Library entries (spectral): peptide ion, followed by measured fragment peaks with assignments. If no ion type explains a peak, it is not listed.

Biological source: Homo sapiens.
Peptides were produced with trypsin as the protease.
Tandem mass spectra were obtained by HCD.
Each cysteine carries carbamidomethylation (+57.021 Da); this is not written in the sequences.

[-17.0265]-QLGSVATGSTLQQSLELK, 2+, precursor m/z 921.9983
117.0669	74	int. GS-CO
127.0512	54	int. GS-H2O
129.1032	72	y1-H2O
130.0871	85	y1-NH3
145.0616	47	int. GS
147.1134	145	y1
173.0930	64	int. AT
197.1292	143	a2
225.1247	260	b2
243.1348	19	int. LE
254.1510	70	a3
260.1978	202	y2
272.1621	20	int. VAT
282.1469	21	b3
330.1664	24	int. SLE
341.1832	103	a4
351.1680	999	b4-H2O
369.1788	385	b4
371.2306	146	y3-H2O
389.2415	103	y3
440.2559	117	a5
450.2372	736	b5-H2O
468.2470	254	b5
502.3248	83	y4
521.2734	28	b6-H2O
539.2833	191	b6
589.3594	176	y5
622.3228	50	b7-H2O
640.3342	76	b7
679.3491	93	b8-H2O
699.4047	55	y6-H2O
700.3904	53	y6-NH3
717.4173	112	y6
828.4466	65	y7-NH3
845.4812	89	y7
958.5636	94	y8
1059.6145	67	y9
1146.6503	82	y10
1203.6644	175	y11
1286.7083	24	y12-H2O
1304.7181	174	y12
1357.7426	68	y13-H2O
1375.7472	97	y13
Confidence: 99%

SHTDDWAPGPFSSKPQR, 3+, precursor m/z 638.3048
110.0715	48	imm(H)
155.0816	44	int. PG
175.1196	72	y1
225.0991	999	b2
326.1466	110	b3
400.2317	336	y3
550.8002	209	y10++
551.3019	215	y10++ isotope
556.2050	115	b5
615.3615	111	y5
702.3910	263	y6
742.2791	71	b6
795.3104	330	b7-H2O
813.3118	394	b7
1003.5372	110	y9
1100.5872	212	y10
Confidence: 99%

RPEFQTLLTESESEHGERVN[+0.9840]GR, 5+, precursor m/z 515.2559
110.0720	32	imm(H)
120.0817	225	imm(F)
175.1199	110	y1
187.1452	339	int. TL-CO
197.1295	141	int. TL-H2O
199.0725	39	int. ES-H2O
199.1815	141	int. LL-CO
203.1033	280	int. TE-CO
213.0882	75	int. TE-H2O
215.1400	186	int. TL
217.0837	49	int. ES
227.1770	97	int. LL
231.0979	220	int. TE
232.1415	999	y2
254.1624	180	b2
347.1698	111	y3
365.1968	40	b3-H2O
371.1886	129	b6-H2O++
383.2061	236	b3
394.7043	49	y7++
428.2285	40	b7-NH3++
463.2372	145	y8++
529.9055	47	y14+++
530.2754	268	b4
571.2732	164	y10++
658.3320	237	b5
679.3118	316	y12++
731.3834	36	y6
734.8344	72	y13-H2O++
741.3708	376	b6-H2O
759.3818	334	b6
785.8478	39	y14-NH3++
794.3601	100	y14++
872.4658	185	b7
Confidence: 99%